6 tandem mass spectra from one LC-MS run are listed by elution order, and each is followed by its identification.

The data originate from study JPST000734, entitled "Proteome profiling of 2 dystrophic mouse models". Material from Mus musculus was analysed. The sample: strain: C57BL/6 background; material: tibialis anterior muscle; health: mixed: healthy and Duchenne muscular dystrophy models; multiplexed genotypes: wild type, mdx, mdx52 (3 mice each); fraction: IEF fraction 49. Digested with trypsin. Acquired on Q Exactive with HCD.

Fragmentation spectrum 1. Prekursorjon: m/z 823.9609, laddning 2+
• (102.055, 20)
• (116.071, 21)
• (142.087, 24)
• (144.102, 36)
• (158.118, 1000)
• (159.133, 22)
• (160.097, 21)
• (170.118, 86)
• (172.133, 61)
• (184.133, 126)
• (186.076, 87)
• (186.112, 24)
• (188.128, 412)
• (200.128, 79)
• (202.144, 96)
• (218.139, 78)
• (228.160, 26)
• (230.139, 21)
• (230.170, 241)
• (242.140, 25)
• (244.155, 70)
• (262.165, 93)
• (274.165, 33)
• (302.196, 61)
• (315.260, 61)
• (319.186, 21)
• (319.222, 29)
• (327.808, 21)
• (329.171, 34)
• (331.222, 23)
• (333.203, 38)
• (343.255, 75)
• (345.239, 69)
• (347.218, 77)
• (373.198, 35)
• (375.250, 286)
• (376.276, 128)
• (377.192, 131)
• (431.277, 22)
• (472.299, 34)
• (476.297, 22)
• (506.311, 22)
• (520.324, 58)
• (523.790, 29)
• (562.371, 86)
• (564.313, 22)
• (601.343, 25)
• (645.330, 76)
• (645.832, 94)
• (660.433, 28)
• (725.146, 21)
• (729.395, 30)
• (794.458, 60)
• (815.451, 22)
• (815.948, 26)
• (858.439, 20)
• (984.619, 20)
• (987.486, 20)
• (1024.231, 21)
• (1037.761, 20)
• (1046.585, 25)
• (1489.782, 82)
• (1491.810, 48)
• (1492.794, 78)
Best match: [TMT6plex]-IEEQEEQRK[TMT6plex] (confidence 0.90)
PTMs: a TMT 6/10/11-plex tag on the N-terminus and a TMT 6/10/11-plex tag on K9
Theoretical neutral mass: 1645.9041 Da
Observed mass: 1645.907 Da
Peaks accounted for: 230.170 is whole tag, 376.276 is y1, 343.255 is b1, 315.260 is a1, 472.299 is b2, 729.395 is b4, 523.790 is y6++, 660.433 is y3, 815.948 is parent-NH3++ iso1, 601.343 is b3, 1046.585 is y6, 815.451 is parent-NH3++, 987.486 is b6, 858.439 is b5, 102.055 is E immonium

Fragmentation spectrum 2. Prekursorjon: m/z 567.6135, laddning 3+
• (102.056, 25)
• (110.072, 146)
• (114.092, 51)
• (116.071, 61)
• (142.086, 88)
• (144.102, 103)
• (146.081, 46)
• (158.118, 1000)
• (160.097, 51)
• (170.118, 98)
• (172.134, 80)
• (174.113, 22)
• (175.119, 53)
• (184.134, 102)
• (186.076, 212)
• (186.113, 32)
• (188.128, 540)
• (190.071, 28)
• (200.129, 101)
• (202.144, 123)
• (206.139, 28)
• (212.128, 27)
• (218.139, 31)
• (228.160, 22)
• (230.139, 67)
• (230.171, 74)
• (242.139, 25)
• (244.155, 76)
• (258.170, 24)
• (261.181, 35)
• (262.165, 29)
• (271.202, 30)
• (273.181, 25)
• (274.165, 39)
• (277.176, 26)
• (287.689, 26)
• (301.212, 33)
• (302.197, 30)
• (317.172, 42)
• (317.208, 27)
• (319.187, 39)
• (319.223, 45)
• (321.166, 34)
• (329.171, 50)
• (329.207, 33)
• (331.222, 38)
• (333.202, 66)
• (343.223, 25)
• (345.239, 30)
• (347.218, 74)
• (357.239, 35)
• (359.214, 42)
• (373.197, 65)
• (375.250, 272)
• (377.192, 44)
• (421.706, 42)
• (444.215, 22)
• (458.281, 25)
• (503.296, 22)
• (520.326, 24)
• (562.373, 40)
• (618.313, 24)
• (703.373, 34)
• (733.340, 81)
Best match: [TMT6plex]-EVC[Carbamidomethyl]DHQAEQLSR (confidence 0.90)
PTMs: a TMT 6/10/11-plex tag on the N-terminus and carbamidomethylation on C3
Theoretical neutral mass: 1699.8151 Da
Observed mass: 1699.819 Da
Peaks accounted for: 110.072 is H immonium, 733.340 is b4, 230.171 is whole tag, 175.119 is y1, 359.214 is b1, 331.222 is a1, 703.373 is y6, 102.056 is E immonium, 458.281 is b2, 618.313 is b3, 503.296 is y4

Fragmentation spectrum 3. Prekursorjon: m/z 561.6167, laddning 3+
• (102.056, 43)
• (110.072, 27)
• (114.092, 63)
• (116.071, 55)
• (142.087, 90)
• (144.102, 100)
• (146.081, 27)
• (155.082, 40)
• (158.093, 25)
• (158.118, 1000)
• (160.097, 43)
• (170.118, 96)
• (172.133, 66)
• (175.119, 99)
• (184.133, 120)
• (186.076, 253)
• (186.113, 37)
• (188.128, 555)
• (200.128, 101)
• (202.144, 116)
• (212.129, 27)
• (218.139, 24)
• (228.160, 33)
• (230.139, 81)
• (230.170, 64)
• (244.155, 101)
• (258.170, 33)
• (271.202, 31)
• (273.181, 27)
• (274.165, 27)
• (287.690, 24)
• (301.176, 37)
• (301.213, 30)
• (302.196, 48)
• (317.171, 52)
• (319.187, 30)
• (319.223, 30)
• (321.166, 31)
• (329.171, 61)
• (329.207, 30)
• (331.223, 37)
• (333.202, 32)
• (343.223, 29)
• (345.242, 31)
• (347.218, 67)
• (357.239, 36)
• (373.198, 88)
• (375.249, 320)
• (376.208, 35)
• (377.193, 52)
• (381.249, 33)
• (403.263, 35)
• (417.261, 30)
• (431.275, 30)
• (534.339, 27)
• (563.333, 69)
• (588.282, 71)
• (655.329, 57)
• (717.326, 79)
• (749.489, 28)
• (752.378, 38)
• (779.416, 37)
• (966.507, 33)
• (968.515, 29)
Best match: [TMT6plex]-DQDELTPGAAGHSR (confidence 0.90)
PTMs: a TMT 6/10/11-plex tag on the N-terminus
Theoretical neutral mass: 1681.8223 Da
Observed mass: 1681.828 Da
Peaks accounted for: 175.119 is y1, 717.326 is b4, 588.282 is b3, 230.170 is whole tag, 655.329 is y7, 102.056 is E immonium, 752.378 is y8, 966.507 is y10, 110.072 is H immonium, 158.093 is y1-NH3

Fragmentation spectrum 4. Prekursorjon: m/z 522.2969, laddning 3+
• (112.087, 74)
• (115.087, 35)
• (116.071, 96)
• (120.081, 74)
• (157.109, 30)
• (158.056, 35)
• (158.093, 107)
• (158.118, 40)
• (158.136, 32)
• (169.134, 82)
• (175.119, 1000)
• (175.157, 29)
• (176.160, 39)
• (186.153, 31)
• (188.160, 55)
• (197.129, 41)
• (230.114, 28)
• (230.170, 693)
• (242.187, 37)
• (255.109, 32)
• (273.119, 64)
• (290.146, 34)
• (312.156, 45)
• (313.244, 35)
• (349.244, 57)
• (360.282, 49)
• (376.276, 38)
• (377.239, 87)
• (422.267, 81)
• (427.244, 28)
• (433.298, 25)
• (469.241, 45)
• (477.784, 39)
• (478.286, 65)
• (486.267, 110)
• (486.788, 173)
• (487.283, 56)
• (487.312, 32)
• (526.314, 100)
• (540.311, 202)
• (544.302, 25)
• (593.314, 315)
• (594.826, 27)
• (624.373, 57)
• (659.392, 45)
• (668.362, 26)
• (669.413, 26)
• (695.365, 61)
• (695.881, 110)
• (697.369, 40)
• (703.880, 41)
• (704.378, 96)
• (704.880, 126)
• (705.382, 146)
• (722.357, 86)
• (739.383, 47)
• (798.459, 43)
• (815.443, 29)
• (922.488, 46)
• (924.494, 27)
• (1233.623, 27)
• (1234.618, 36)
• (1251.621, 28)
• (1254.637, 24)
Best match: [TMT6plex]-FTDEK[TMT6plex]PVDR (confidence 0.99)
PTMs: a TMT 6/10/11-plex tag on the N-terminus and a TMT 6/10/11-plex tag on K5
Theoretical neutral mass: 1563.8663 Da
Observed mass: 1563.869 Da
Peaks accounted for: 175.119 is y1, 230.170 is whole tag, 593.314 is b3, 540.311 is b5++, 486.788 is y6++, 695.881 is b8++, 486.267 is y4, 158.093 is y1-NH3, 377.239 is b1, 722.357 is b4, 169.134 is internal-PV-CO, 422.267 is y5++, 120.081 is F immonium, 112.087 is R-NH3 immonium, 478.286 is b2, 273.119 is y2-NH3, 349.244 is a1, 312.156 is internal-PVD, 469.241 is y4-NH3, 197.129 is internal-PV, 477.784 is y6-H2O++, 290.146 is y2, 487.312 is internal-EK[TMT6plex], 157.109 is y1-H2O, 594.826 is y8++, 669.413 is internal-K[TMT6plex]PVD, 544.302 is y7++

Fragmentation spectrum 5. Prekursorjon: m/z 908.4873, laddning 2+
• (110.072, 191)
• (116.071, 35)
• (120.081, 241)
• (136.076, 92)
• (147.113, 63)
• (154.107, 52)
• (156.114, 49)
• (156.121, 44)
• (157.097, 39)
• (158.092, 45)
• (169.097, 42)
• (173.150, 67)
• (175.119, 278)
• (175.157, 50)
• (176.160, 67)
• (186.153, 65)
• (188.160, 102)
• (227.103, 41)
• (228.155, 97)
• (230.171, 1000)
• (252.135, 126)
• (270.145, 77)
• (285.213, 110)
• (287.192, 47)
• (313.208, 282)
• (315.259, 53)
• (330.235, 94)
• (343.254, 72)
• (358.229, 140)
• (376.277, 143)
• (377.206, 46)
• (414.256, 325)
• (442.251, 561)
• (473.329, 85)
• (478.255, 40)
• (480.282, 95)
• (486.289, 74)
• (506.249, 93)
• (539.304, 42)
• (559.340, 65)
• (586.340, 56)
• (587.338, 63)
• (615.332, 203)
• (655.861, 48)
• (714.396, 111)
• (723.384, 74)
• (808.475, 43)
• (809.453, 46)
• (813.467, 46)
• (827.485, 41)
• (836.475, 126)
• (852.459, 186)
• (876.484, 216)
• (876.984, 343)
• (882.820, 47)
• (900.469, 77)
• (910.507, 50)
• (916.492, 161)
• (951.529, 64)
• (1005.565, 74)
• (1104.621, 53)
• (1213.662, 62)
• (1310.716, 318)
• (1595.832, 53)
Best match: [TMT6plex]-M[Oxidation]EPPSIPATMVLER (confidence 0.90)
PTMs: a TMT 6/10/11-plex tag on the N-terminus and oxidation on M1
Theoretical neutral mass: 1814.9473 Da
Observed mass: 1814.960 Da
Peaks accounted for: 230.171 is whole tag, 442.251 is b2-CH4SO, 876.984 is parent-CH4SO++ iso1, 1310.716 is y12, 175.119 is y1, 876.484 is parent-CH4SO++, 916.492 is y8, 836.475 is b6-CH4SO, 506.249 is b2, 900.469 is b6, 723.384 is b5-CH4SO, 1213.662 is y11, 655.861 is y12++, 377.206 is b1, 158.092 is y1-NH3, 539.304 is b3-CH4SO, 478.255 is a2

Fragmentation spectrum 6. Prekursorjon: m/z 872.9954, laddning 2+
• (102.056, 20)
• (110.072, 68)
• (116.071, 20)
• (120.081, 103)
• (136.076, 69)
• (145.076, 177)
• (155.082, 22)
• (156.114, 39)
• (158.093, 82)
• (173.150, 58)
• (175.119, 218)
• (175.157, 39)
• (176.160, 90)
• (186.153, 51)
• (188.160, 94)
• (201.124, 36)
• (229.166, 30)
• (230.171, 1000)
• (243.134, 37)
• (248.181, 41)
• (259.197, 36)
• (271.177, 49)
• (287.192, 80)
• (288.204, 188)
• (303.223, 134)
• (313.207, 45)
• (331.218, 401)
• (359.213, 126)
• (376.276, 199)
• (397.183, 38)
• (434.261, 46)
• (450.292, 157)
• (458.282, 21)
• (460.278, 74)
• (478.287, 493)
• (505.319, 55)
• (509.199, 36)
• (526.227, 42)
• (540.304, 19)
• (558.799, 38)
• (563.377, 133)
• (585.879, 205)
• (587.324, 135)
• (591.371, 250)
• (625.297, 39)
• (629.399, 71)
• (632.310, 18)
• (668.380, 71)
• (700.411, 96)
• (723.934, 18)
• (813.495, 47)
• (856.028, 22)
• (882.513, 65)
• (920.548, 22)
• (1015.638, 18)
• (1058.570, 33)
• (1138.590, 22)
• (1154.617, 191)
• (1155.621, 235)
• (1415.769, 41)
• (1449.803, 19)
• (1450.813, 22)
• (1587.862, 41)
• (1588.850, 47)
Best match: [TMT6plex]-TFLPGAGNEVLELR (confidence 0.90)
PTMs: a TMT 6/10/11-plex tag on the N-terminus
Theoretical neutral mass: 1743.9722 Da
Observed mass: 1743.976 Da
Peaks accounted for: 230.171 is whole tag, 478.287 is b2, 331.218 is b1, 591.371 is b3, 1155.621 is y11 iso1, 175.119 is y1, 1154.617 is y11, 288.204 is y2, 450.292 is a2, 303.223 is a1, 563.377 is a3, 120.081 is F immonium, 158.093 is y1-NH3, 460.278 is b2-H2O, 629.399 is y5, 271.177 is y2-NH3, 526.227 is internal-PGAGNE, 397.183 is internal-PGAGN, 102.056 is E immonium